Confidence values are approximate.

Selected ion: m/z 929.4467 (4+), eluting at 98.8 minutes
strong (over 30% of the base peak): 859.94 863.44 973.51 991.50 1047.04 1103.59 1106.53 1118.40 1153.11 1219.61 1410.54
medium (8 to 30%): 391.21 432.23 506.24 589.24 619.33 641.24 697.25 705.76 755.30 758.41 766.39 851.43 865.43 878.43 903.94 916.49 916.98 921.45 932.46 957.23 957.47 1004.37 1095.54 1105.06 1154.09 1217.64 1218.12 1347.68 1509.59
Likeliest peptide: SKDEEADNDNYEVLFNLEELKLDQPFIDCIR
Assignment confidence: high
Modified residues: none | Chemical formula: C162H248N40O58S | Precursor error: +4.6 ppm | Matched intensity: 78% | Bond coverage: 18 of 30 | Organism: Homo sapiens | Precursor neutral mass: 3713.758 Da
Ion assignments: 391.21 -> y3, 506.24 -> y4, 619.33 -> y5, 766.39 -> y6, 863.44 -> y7, 432.23 -> y7 2+, 991.50 -> y8, 1106.53 -> y9, 1219.61 -> y10, 859.94 -> y14 2+, 916.49 -> y15 2+, 973.51 -> y16 2+, 1047.04 -> y17 2+, 1103.59 -> y18 2+, 1153.11 -> y19 2+, 1217.64 -> y20 2+, 589.24 -> b5, 1004.37 -> b9, 1118.40 -> b10, 641.24 -> b11 2+, 1410.54 -> b12, 705.76 -> b12 2+, 1509.59 -> b13, 755.30 -> b13 2+, 851.43 -> y14-NH3 2+, 1347.68 -> y22-NH3 2+, 697.25 -> b12-NH3 2+

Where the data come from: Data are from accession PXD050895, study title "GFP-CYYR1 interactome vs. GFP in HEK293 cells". Species sampled: Homo sapiens. Peptides were produced with trypsin as the protease. How were the spectra acquired? On Q Exactive HF-X, using HCD.